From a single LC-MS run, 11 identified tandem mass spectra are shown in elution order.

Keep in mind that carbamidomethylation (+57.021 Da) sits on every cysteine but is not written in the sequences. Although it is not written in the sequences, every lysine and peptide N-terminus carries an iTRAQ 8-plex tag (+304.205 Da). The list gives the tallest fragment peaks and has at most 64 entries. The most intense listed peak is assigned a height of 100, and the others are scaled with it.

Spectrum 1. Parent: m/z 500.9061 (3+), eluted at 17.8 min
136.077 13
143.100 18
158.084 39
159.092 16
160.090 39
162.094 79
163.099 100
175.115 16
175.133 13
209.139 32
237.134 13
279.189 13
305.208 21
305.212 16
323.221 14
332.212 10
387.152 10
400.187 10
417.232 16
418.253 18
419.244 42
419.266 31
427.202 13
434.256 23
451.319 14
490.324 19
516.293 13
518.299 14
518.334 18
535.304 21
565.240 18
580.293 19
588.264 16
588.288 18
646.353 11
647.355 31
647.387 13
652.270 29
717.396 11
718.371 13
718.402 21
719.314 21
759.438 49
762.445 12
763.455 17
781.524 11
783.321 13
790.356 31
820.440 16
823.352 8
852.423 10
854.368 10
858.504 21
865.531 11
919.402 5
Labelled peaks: 565.24 (y5), 652.27 (y6 +S), 783.32 (y7 +M), 647.36 (b3 +NVE), 718.40 (b4 +A), 719.31 (y7-CH4SO), 490.32 (a2), 305.21 (cleaved tag)
Proposed peptide: NVEAMSGM(+15.99)EGR
Reliability: good
Not ruled out: none

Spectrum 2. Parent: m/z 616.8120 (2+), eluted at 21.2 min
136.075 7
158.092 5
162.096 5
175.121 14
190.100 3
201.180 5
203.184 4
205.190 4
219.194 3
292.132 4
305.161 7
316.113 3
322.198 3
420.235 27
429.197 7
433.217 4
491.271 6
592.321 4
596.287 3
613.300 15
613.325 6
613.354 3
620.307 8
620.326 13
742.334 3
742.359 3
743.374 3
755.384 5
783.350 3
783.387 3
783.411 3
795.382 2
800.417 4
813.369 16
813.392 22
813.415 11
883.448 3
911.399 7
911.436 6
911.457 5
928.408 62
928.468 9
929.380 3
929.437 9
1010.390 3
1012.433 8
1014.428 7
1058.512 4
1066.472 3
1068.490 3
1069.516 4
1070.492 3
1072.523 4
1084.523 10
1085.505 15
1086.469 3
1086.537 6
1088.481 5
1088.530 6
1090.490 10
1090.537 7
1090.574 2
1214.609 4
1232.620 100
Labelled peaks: 175.12 (y1 +R), 613.30 (y4 +YQF), 742.36 (y5 +E), 813.39 (y6 +A), 420.24 (b1 +D), 491.27 (b2 +A), 620.33 (b3 +E), 783.39 (b4 +Y), 911.44 (b5 +Q), 1058.51 (b6 +F), 158.09 (y1-NH3), 305.16 (y2-NH3), 433.22 (y3-NH3), 596.29 (y4-NH3), 795.38 (y6-H2O), 592.32 (a3), 883.45 (a5), 1232.62 (precursor), 136.08 (imm Y)
Proposed peptide: DAEYQFR
Reliability: firm
Not ruled out: none

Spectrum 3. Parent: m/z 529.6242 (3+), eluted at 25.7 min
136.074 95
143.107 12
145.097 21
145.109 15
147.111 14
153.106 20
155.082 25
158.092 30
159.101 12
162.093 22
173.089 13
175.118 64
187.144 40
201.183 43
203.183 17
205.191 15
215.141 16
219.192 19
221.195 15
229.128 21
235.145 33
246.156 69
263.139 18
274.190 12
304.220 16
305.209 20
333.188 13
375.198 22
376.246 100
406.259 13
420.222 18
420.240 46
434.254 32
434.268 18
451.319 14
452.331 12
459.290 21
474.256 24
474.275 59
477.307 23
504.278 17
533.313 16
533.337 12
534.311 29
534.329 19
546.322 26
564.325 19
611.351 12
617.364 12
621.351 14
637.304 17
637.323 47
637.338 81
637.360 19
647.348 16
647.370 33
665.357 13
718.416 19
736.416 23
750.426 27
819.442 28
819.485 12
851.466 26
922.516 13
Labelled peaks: 175.12 (y1 +R), 246.16 (y2 +A), 375.20 (y3 +E), 474.28 (y4 +V), 637.32 (y5 +Y), 750.43 (y6 +L), 851.47 (y7 +T), 922.52 (y8 +A), 376.25 (b1 +A), 564.33 (b3 +TS), 736.42 (b5 +TA), 158.09 (y1-NH3), 229.13 (y2-NH3), 459.29 (b2-H2O), 546.32 (b3-H2O), 647.37 (b4-H2O), 718.42 (b5-H2O), 819.44 (b6-H2O), 187.14 (internal TL-CO), 215.14 (internal TL), 235.15 (internal YV-CO), 263.14 (internal YV), 136.07 (imm Y)
Proposed peptide: ATSTATLYVEAR
Reliability: firm
Not ruled out: none

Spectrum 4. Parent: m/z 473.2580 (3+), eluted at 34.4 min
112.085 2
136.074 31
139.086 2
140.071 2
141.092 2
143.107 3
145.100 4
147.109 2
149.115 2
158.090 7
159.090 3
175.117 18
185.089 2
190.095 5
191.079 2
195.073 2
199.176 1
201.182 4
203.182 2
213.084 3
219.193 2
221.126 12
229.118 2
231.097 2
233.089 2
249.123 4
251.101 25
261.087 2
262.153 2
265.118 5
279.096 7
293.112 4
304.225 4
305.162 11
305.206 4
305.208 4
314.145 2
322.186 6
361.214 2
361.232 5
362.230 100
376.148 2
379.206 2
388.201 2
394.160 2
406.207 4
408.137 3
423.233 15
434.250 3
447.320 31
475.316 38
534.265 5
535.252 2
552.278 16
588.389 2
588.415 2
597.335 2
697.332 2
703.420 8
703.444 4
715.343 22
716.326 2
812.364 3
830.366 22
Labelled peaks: 175.12 (y1 +R), 322.19 (y2 +F), 423.23 (y3 +T), 552.28 (y4 +E), 715.34 (y5 +Y), 830.37 (y6 +D), 362.23 (b1 +G), 475.32 (b2 +L), 703.42 (b4 +ID), 158.09 (y1-NH3), 305.16 (y2-NH3), 406.21 (y3-NH3), 534.27 (y4-H2O), 535.25 (y4-NH3), 697.33 (y5-H2O), 812.36 (y6-H2O), 447.32 (a2), 221.13 (internal TF-CO), 229.12 (internal ID), 231.10 (internal ET), 249.12 (internal TF), 251.10 (internal DY-CO), 265.12 (internal YE-CO), 279.10 (internal DY), 293.11 (internal YE), 376.15 (internal YET-H2O), 394.16 (internal YET), 408.14 (internal DYE), 112.09 (imm R-NH3), 136.07 (imm Y)
Proposed peptide: GLIDYETFR
Reliability: firm
Not ruled out: none

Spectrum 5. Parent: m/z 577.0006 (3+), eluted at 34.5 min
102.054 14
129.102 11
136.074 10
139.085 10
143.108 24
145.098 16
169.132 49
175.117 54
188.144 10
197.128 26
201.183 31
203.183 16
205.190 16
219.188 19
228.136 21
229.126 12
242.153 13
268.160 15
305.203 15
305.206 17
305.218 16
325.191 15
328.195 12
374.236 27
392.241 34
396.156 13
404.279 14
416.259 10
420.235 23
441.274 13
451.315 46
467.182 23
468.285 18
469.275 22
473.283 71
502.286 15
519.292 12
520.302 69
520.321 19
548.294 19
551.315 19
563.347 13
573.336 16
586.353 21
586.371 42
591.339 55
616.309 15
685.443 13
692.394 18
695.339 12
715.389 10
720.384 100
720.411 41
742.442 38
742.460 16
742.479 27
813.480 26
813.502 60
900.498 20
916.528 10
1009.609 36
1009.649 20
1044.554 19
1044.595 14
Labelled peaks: 175.12 (y1 +R), 416.26 (y4 +AVA), 473.28 (y5 +G), 586.37 (y6 +L), 685.44 (y7 +V), 742.46 (y8 +G), 813.50 (y9 +A), 1009.61 (y11 +PV), 392.24 (b1 +S), 520.30 (b2 +Q), 591.34 (b3 +A), 720.38 (b4 +E), 1044.55 (b8), 229.13 (y2-NH3), 328.20 (y3-NH3), 502.29 (b2-H2O), 573.34 (b3-H2O), 563.35 (a3), 169.13 (internal PV-CO), 197.13 (internal PV), 228.14 (internal VAG), 102.05 (imm E)
Proposed peptide: SQAEPVAGVLGAVAR
Reliability: firm
Not ruled out: none

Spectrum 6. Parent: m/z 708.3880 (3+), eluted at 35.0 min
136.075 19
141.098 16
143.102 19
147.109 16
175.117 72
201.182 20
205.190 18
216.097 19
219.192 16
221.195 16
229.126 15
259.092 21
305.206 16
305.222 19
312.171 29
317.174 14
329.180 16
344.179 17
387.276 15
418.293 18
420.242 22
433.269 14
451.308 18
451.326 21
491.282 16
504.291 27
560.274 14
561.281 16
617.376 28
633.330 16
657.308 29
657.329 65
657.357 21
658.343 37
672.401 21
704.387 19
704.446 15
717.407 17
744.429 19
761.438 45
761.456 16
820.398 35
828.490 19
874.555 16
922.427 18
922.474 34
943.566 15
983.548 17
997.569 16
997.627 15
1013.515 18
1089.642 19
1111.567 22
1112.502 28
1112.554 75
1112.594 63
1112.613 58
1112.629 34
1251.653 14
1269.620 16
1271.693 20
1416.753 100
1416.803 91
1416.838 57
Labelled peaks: 175.12 (y1 +R), 560.27 (y6), 657.33 (y7 +P), 820.40 (y8 +Y), 433.27 (b1 +Q), 761.44 (b5), 1089.64 (b8 +LSQ), 312.17 (y3-NH3), 744.43 (b5-NH3), 943.57 (b7-H2O), 329.18 (internal LSQ), 136.08 (imm Y)
Proposed peptide: QALSGLSQLTYPSGSPGR
Reliability: good
Not ruled out: none

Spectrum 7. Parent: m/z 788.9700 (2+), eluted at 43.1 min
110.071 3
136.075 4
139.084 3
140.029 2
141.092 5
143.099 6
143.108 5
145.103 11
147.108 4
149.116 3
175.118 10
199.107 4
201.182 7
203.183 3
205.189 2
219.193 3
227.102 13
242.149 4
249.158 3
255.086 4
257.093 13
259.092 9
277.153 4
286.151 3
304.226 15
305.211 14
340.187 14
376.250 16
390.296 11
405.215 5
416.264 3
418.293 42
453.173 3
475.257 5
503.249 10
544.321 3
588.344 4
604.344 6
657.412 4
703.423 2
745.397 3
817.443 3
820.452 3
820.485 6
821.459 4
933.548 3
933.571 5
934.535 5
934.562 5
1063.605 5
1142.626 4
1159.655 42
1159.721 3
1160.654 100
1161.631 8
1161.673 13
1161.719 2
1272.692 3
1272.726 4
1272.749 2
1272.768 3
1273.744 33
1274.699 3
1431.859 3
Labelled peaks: 175.12 (y1 +R), 416.26 (y3 +LQ), 544.32 (y4 +Q), 657.41 (y5 +L), 820.45 (y6 +Y), 933.55 (y7 +I), 1159.66 (y9 +PE), 418.29 (b1 +L), 1161.67 (b7), 286.15 (y2-NH3), 1142.63 (y9-NH3), 390.30 (a1), 340.19 (internal PEI), 405.22 (internal YLQ), 503.25 (internal PEIY), 136.08 (imm Y), 305.21 (cleaved tag)
Proposed peptide: LPEIYLQLQR
Reliability: firm
Not ruled out: none

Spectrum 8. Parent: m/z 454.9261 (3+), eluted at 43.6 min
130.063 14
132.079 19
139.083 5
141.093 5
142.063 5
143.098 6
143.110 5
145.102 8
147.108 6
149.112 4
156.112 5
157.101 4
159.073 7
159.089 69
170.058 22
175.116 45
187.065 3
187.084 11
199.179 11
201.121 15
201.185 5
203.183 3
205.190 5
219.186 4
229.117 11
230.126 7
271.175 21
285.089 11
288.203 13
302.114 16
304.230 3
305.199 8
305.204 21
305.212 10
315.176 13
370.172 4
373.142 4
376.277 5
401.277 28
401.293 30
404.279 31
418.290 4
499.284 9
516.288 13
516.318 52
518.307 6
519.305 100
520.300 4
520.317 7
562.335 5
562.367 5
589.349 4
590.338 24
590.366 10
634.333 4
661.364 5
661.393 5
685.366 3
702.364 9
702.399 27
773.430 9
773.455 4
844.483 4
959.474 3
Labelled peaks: 175.12 (y1 +R), 288.20 (y2 +L), 401.29 (y3 +L), 516.32 (y4 +D), 702.40 (y5 +W), 773.43 (y6 +A), 844.48 (y7 +A), 404.28 (b1 +V), 519.31 (b2 +D), 590.34 (b3 +A), 661.39 (b4 +A), 271.18 (y2-NH3), 499.28 (y4-NH3), 685.37 (y5-NH3), 229.12 (internal DL), 302.11 (internal WD), 159.09 (imm W), 305.21 (cleaved tag)
Proposed peptide: VDAAWDLLR
Reliability: firm
Not ruled out: none

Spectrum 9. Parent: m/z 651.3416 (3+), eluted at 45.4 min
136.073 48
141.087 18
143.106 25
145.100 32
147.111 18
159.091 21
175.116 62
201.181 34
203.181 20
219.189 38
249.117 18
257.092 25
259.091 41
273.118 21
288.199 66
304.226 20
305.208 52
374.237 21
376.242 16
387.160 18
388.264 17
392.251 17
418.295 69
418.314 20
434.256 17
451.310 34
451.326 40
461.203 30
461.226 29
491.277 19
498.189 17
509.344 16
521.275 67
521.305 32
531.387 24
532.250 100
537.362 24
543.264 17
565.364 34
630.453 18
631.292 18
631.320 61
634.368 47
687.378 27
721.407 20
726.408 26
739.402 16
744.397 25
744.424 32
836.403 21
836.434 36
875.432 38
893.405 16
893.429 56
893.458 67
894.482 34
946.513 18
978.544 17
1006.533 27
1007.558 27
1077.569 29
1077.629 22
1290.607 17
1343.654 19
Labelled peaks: 175.12 (y1 +R), 461.20 (y4 +GND), 532.25 (y5 +A), 631.32 (y6 +V), 744.40 (y7 +L), 875.43 (y8 +M), 392.25 (b1 +S), 634.37 (b3 +EL), 721.41 (b4 +S), 836.43 (b5 +D), 893.46 (b6 +G), 1006.53 (b7 +I), 1077.57 (b8 +A), 273.12 (y2-NH3), 387.16 (y3-NH3), 521.28 (y10-H2O^2+), 978.54 (a7)
Proposed peptide: SELSDGIAMLVAGNDR
Reliability: firm
Not ruled out: none

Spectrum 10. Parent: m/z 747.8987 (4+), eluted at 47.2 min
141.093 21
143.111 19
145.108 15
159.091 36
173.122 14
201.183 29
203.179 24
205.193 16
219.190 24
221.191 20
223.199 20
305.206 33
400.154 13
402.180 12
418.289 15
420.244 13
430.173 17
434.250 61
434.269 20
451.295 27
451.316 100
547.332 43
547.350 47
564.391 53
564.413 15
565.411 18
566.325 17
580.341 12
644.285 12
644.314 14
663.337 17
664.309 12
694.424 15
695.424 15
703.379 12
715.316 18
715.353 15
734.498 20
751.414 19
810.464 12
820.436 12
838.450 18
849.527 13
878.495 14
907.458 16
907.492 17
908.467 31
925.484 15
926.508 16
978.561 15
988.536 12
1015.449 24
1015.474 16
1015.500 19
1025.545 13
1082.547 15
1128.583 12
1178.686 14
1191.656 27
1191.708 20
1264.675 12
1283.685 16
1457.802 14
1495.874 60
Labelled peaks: 451.32 (y1 +K), 564.39 (y2 +L), 734.50 (y4 +GL), 849.53 (y5 +D), 978.56 (y6 +E), 1178.69 (y8 +SL), 434.25 (b1 +E), 547.33 (b2 +I), 751.41 (b4 +FG), 838.45 (b5 +S), 925.48 (b6 +S), 820.44 (b5-H2O), 907.46 (b6-H2O), 159.09 (imm W)
Proposed peptide: EIFGSSVGNSWQDVSLEDGLLK
Reliability: good
Not ruled out: none

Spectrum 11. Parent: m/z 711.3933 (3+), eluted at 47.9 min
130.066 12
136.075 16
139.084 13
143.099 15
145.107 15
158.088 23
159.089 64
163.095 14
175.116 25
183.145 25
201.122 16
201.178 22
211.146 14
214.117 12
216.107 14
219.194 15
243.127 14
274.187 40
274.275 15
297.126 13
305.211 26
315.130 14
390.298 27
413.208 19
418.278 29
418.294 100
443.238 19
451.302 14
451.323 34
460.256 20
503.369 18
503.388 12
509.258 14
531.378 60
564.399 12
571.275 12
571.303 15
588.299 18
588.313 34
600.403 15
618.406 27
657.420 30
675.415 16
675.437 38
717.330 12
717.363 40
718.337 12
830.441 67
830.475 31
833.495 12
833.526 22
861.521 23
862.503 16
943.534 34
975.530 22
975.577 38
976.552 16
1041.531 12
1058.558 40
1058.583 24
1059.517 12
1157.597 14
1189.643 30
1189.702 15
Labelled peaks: 175.12 (y1 +R), 274.19 (y2 +V), 460.26 (y4 +GE), 588.31 (y5 +Q), 717.36 (y6 +E), 830.44 (y7 +L), 943.53 (y8 +I), 1058.56 (y9 +D), 1157.60 (y10 +V), 418.29 (b1 +L), 531.38 (b2 +I), 618.41 (b3 +S), 675.44 (b4 +G), 861.52 (b5 +W), 1189.64 (b8 +NVD), 571.28 (y5-NH3), 1041.53 (y9-NH3), 600.40 (b3-H2O), 657.42 (b4-H2O), 390.30 (a1), 503.39 (a2), 833.53 (a5), 214.12 (internal NV), 315.13 (internal EQG), 159.09 (imm W)
Proposed peptide: LISGWNVDILEQGEVR
Reliability: firm
Not ruled out: none

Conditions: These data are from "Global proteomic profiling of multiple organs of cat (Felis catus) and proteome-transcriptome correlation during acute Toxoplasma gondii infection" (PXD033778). Derived from Felis catus. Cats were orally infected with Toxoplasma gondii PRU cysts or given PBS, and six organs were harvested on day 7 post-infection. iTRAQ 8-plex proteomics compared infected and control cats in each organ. Conditions of this sample: time: 7 days post-infection. Enzymatic digestion was performed using trypsin. Instrument used: TripleTOF 5600.